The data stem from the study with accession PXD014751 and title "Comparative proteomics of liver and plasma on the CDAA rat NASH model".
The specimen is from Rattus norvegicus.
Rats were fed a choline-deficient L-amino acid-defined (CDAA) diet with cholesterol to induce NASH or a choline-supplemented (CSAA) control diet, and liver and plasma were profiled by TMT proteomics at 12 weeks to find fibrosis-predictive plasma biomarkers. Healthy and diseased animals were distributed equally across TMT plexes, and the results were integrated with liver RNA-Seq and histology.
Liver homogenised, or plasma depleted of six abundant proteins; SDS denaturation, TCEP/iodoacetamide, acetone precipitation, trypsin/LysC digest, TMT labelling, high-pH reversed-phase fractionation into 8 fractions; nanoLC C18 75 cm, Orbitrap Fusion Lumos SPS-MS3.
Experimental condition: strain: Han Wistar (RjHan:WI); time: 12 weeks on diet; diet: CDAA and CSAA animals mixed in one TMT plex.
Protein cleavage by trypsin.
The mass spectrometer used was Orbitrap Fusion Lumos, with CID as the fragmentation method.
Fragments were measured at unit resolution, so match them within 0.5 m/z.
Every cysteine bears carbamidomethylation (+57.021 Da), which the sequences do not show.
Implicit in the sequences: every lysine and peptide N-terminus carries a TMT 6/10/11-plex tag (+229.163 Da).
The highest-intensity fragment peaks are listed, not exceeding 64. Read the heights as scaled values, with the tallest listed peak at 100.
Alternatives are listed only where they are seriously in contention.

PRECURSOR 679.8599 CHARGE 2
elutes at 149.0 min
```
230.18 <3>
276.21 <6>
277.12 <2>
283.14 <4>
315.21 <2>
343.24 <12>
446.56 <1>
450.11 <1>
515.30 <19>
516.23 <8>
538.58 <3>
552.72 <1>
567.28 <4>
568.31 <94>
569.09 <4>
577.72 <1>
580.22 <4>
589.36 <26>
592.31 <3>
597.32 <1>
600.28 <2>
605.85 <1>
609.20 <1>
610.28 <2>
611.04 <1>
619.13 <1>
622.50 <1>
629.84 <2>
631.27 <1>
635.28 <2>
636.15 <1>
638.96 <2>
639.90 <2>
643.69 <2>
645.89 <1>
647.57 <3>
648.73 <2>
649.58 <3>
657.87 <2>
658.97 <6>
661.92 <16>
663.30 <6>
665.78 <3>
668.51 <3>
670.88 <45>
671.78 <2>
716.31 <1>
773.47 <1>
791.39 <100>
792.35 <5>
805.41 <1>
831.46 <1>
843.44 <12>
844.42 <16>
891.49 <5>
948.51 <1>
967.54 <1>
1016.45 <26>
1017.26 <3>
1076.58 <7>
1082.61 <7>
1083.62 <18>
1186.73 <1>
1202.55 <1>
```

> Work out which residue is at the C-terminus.
Tyrosine, symbol Y.

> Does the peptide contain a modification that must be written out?
None.

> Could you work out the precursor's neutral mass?
Neutral mass: 1357.705 Da; formula: (m/z − 1.00728) × 2.

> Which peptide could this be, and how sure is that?
LPQPPEGQTY
ID confidence: very strong
Other possibilities: -

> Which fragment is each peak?
  283.14 y2
  791.39 y7
  1016.45 y9
  343.24 b1
  568.31 b3
  891.49 b6
  1076.58 b8
  580.22 y5-NH3
  315.21 a1
  670.88 parent-H2O^2
  792.35 y7 M+1
  1017.26 y9 M+1